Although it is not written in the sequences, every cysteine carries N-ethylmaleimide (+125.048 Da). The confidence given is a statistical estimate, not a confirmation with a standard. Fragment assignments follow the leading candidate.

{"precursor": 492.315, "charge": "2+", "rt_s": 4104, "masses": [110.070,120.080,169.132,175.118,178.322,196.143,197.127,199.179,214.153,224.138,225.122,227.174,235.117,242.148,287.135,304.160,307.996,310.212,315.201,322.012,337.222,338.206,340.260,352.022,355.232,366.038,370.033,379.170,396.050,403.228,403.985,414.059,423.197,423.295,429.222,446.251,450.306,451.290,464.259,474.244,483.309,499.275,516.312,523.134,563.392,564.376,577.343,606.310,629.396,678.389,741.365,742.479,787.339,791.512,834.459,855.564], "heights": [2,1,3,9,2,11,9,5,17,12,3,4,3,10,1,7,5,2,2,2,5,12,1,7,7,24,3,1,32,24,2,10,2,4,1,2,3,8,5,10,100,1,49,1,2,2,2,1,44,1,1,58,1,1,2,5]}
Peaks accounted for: y1 (175.118), y2 (304.160), y3 (403.228), y4 (516.312), y5 (629.396), y5^2 (315.201), y6 (742.479), y7 (855.564), b2 (242.148), b3 (355.232), y2-17 (287.135), b2-18 (224.138), b2-17 (225.122), b3-18 (337.222), b3-17 (338.206), b4-18 (450.306), b4-17 (451.290), b5-18 (563.392), b5-17 (564.376), a2 (214.153), prec-18^2 (483.309), internal LL-28 (199.179), internal LL (227.174), internal LLL (340.260)
Candidates:
1. QLLLLVER (prob. 99%)
PTMs: none
Molecular formula: C45H82N12O12
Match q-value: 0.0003
Neutral mass: 982.615 Da

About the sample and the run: Organisms in this study: Yarrowia lipolytica and Rhodotorula toruloides. Protease for the digest: trypsin. The data were collected using HCD fragmentation.